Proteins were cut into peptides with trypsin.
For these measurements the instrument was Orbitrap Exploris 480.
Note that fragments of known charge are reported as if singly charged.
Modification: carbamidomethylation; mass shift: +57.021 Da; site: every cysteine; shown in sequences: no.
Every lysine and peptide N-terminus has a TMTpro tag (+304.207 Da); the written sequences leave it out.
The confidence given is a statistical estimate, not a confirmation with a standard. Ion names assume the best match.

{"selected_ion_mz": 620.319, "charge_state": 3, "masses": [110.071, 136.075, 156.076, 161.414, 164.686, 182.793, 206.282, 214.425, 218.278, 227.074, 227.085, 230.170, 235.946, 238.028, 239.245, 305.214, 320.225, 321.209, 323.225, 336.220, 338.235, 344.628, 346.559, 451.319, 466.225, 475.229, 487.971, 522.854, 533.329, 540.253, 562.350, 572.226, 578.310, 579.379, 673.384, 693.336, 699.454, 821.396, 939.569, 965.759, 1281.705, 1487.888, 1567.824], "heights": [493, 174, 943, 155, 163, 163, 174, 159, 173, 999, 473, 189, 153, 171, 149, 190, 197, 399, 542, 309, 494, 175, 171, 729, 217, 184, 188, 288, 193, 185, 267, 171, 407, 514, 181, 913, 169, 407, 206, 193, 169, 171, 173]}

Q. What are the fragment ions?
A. y1 (451.319), y2 (579.379), b3 (578.310), b4 (693.336), b5 (821.396), y2-NH3 (562.350), intact tag (305.214)

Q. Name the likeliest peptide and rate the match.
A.
- DSADQQEAMQK 0.99

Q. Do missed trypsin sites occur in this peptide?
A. It has none.

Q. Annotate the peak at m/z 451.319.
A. m/z 451.319 is identified as y1, representing the last residue (K), charge 1+.